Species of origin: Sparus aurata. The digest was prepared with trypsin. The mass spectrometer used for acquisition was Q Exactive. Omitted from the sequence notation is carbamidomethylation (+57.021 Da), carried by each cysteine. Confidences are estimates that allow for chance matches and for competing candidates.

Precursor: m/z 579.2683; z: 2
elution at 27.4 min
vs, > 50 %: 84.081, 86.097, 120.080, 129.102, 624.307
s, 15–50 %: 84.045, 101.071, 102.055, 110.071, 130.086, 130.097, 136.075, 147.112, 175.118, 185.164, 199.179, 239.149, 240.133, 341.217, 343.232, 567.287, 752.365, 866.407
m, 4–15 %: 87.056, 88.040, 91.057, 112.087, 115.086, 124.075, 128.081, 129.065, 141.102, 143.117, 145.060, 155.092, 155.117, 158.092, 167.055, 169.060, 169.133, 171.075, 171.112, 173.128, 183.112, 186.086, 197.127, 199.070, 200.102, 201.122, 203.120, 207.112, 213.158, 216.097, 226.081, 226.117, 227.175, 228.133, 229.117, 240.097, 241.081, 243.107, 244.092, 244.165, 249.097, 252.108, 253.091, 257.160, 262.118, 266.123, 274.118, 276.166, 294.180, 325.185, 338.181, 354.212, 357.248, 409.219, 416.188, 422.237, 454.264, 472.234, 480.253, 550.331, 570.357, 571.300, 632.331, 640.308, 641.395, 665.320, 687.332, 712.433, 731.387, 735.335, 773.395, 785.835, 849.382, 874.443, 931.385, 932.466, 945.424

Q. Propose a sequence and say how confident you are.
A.
1. GSFNQGSAAYR (secure, 99%)

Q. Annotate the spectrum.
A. 120.080 (imm F), 624.307 (y6), 101.071 (imm Q), 84.045 (imm Q-NH3), 175.118 (y1), 752.365 (y7), 866.407 (y8), 136.075 (imm Y), 567.287 (y5), 87.056 (imm N), 274.118 (b3-H2O), 480.253 (y4), 112.087 (imm R-NH3), 735.335 (y7-NH3), 216.097 (int. GSA), 338.181 (y2), 409.219 (y3), 849.382 (y8-NH3), 158.092 (y1-NH3), 145.060 (b2)

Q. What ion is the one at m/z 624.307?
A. The annotation at m/z 624.307 is y6, which stands for the last 6 residues (GSAAYR), charge 1+.

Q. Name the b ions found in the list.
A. b2.

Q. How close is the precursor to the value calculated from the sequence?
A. Calculation gives m/z 579.2703, hence an error of -3.5 ppm.

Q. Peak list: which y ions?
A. y1, y2, y3, y4, y5, y6, y7 and y8.